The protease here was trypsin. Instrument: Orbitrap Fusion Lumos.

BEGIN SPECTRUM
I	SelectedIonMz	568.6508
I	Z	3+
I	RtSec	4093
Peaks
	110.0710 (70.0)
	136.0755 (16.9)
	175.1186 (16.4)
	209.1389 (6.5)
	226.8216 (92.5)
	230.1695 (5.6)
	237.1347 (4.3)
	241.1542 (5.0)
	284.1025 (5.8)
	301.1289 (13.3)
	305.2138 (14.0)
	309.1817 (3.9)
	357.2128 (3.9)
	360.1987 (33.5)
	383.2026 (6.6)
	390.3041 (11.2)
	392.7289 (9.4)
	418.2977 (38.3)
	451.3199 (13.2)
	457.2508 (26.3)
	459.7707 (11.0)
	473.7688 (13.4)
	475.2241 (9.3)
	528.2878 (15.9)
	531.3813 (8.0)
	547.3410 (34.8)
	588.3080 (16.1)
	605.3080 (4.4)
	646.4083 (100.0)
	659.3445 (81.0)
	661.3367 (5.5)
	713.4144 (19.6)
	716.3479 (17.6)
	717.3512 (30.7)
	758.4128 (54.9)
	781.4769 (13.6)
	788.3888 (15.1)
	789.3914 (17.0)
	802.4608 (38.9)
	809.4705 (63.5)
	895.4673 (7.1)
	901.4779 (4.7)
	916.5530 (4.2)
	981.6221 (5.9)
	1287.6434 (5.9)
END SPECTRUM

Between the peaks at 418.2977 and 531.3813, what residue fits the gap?
A residue mass of 113.0841, that of leucine or isoleucine (L/I), matches the observed gap of 113.0836.

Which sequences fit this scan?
{"[+304.2071]-ILDYHVALDNAR": "99%"}

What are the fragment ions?
H immonium at 110.07; Y immonium at 136.08; y1 at 175.12; internal HV-28 at 209.14; internal HV at 237.13; internal YH at 301.13; whole tag at 305.21; y3 at 360.20; a1 at 390.30; b1 at 418.30; b5^2 at 473.77; y4 at 475.22; b2 at 531.38; y5 at 588.31; b3 at 646.41; y6 at 659.34; y7 at 758.41; a4 at 781.48; b4 at 809.47; y8 at 895.47

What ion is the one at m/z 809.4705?
The peak at m/z 809.4705 is b4: the first 4 residues (ILDY), charge 1+.

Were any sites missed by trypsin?
Missed sites: 0.